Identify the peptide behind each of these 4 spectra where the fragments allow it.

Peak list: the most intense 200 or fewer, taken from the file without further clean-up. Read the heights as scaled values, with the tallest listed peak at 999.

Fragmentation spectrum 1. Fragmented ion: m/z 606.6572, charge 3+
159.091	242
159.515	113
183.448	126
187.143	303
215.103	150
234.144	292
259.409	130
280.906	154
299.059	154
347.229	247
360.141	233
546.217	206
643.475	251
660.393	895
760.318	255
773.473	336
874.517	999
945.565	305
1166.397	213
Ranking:
#1 VDTEEWIATIEALLSK | almost certain
Monoisotopic mass: 1816.9458 Da
Bonds covered: 8 of 15
Measured neutral mass: 1816.950 Da
Ions assigned: [(159.091, "W immonium"), (215.103, "b2"), (234.144, "y2"), (347.229, "y3"), (360.141, "internal-TEE"), (546.217, "internal-TEEW"), (660.393, "y6"), (760.318, "b6"), (773.473, "y7"), (874.517, "y8"), (945.565, "y9")]

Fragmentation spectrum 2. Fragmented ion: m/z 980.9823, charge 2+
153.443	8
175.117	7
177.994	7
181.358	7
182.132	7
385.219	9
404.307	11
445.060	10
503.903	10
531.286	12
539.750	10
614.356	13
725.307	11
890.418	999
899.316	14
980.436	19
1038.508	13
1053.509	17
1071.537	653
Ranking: no confident match
Measured neutral mass: 1959.950 Da

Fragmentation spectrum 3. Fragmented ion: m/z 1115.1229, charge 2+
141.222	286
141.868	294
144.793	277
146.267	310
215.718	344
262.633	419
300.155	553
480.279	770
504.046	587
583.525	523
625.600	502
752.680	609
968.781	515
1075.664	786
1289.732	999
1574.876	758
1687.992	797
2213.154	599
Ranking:
#1 ELLGELDGIDVLLQQLSVFK | highly likely
Monoisotopic mass: 2228.2304 Da
Bonds covered: 5 of 19
Measured neutral mass: 2228.231 Da
Ions assigned: [(300.155, "internal-LGE"), (480.279, "y4"), (1075.664, "y9"), (1289.732, "y11"), (1574.876, "y14"), (1687.992, "y15")]

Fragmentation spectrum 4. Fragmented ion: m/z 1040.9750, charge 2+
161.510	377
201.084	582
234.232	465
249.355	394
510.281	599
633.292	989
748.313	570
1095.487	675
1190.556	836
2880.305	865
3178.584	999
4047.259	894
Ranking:
#1 SSVPFDDVTM[+15.9949]YSVEYTPK | about even
Measured neutral mass: 2079.935 Da
Ions assigned: [(633.292, "b6"), (748.313, "b7"), (1095.487, "b10")]

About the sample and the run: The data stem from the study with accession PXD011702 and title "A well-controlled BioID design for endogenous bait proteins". The biological material was derived from Homo sapiens. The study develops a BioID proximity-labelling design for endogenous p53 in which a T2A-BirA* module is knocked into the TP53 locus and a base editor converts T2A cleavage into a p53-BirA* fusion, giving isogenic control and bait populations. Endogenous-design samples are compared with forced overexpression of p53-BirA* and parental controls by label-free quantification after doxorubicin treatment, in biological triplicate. Proteins were subjected to digestion with trypsin. The instrument in this experiment was Q Exactive. These are deconvoluted peaks, so an ion of higher charge, the precursor included, can appear at its 1+ m/z.